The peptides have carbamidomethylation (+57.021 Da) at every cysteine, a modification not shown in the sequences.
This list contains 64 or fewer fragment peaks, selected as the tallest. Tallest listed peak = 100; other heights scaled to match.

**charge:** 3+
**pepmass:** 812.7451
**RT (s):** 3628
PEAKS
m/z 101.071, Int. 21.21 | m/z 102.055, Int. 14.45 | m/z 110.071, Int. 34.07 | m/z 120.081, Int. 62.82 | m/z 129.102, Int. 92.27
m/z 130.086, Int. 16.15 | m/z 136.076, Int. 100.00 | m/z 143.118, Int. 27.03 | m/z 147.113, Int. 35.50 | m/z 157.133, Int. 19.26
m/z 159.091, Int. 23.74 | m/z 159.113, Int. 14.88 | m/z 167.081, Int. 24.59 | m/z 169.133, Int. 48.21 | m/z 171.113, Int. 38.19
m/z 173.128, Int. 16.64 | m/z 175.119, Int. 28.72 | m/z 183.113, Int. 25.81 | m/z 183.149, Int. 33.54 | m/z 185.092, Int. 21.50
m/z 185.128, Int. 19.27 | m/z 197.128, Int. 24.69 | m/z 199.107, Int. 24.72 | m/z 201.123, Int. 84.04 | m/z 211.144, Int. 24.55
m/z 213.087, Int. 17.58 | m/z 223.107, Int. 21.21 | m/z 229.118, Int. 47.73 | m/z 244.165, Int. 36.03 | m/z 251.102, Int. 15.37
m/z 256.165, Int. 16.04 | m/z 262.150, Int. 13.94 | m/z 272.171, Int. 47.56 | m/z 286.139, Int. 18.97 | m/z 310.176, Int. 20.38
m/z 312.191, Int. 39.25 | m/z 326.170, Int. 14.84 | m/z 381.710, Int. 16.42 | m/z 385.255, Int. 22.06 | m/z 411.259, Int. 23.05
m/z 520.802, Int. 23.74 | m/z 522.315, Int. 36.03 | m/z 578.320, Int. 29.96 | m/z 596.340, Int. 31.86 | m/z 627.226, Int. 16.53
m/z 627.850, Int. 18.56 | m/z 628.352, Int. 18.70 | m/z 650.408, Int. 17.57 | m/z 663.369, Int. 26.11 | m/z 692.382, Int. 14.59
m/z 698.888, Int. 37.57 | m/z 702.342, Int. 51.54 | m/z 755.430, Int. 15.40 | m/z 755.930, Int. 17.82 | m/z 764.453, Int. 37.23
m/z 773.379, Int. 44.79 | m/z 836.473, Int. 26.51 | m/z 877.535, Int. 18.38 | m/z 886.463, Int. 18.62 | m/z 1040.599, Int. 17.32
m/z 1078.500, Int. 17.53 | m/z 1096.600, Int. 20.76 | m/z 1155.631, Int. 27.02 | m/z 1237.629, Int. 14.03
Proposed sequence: EVVADSVWVDVKDSCMGTLVVK
How sure: weak, 60%
Observed mass: 2435.213 Da
Identified fragments:
y1-H2O 129.10
a2 201.12
b2 229.12
y1 147.11
imm. W 159.09
b3-H2O 310.18
y3++ 173.13
y1-NH3 130.09
a1 102.06
y11 1237.63

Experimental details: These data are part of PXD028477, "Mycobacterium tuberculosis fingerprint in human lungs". The study covers Homo sapiens and Mycobacterium tuberculosis H37Rv. Sample details: material: exhaled breath condensate; extract: total protein, trypsin digest. Cleaved with trypsin. The instrument in this experiment was Q Exactive HF-X.